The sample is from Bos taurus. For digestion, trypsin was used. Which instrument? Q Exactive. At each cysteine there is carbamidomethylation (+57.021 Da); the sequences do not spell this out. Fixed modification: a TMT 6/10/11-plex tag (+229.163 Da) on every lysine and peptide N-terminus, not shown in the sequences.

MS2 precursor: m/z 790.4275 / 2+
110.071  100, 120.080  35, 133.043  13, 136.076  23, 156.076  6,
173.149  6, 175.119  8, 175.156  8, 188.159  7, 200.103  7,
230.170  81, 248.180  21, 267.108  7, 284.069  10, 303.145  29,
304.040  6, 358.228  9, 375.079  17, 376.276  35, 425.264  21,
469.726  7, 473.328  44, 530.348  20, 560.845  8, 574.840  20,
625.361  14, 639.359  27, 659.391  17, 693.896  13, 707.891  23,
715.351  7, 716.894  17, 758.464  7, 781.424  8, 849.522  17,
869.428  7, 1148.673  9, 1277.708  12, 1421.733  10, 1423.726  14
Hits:
- FKDLGEEHF	probable, 95%
Mods: only the fixed ones
Monoisotopic mass: 1578.8448 Da
Precursor error: -2.7 ppm
Explained intensity: 48%
Source protein: Albumin (ALB, P02769)
Position in protein: 35-43
Precursor neutral mass: 1578.840 Da
Specificity: one end was not made by the enzyme
Residues whose order the peaks leave open: F1-D3, L4-E6
Marked peaks: imm. H 110.071; imm. F 120.080; cleaved tag 230.170; y2 303.145; b6²⁺ 574.840; b7²⁺ 639.359; b8²⁺ 707.891; p-H2O²⁺ 781.424; b3 849.522; b6 1148.673; b7 1277.708